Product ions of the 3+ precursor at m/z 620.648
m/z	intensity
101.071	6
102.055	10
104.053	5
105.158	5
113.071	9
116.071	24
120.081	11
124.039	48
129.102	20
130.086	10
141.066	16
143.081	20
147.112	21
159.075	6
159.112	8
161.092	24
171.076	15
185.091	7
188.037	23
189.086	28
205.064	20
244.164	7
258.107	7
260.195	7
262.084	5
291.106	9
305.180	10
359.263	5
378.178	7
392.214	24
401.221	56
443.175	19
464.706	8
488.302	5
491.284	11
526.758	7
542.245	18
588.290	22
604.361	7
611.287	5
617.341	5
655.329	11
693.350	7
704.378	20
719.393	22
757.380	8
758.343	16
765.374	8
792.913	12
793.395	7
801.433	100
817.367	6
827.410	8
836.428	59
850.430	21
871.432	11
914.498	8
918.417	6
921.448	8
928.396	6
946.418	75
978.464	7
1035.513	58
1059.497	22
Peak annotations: [(801.43, "y7"), (946.42, "b9"), (836.43, "y15^2"), (401.22, "y7^2"), (189.09, "b2"), (392.21, "y7-18^2"), (161.09, "a2"), (1059.50, "b10"), (147.11, "y1"), (129.10, "y1-18"), (704.38, "y6"), (443.18, "internal PSEE"), (542.25, "internal PSEEV"), (141.07, "internal SA-18"), (171.08, "b2-18"), (792.91, "y14^2"), (655.33, "internal PSEEVL"), (102.06, "imm. E"), (130.09, "y1-17"), (757.38, "y13^2"), (914.50, "y8"), (464.71, "b9-18^2"), (827.41, "y15-18^2"), (260.20, "y2"), (185.09, "internal PS"), (258.11, "b3-18"), (817.37, "b8"), (159.08, "internal SA"), (918.42, "a9"), (928.40, "b9-18"), (101.07, "imm. Q"), (359.26, "y3"), (617.34, "y5"), (488.30, "y4")]
Sequence: STSAQRDAELPSEEVLK
Probability correct: 0.99
Modified residues: none
Matched intensity: 61%
Cleavages seen: 12 of 16
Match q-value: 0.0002
From protein: Reticulon-3 (RTN3, O95197)
Protein positions: 759-775
Neutral mass: 1858.922 Da
Residues whose order the peaks leave open: S1-T2, Q5-A8

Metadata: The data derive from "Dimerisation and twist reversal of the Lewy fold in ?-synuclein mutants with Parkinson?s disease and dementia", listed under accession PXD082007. The sample analysed here came from Homo sapiens. Sample conditions: material: brain; extract: sarkosyl-insoluble fraction; method: label-free LC-MS/MS, Q Exactive Plus. Digested with trypsin. Fragmentation: HCD.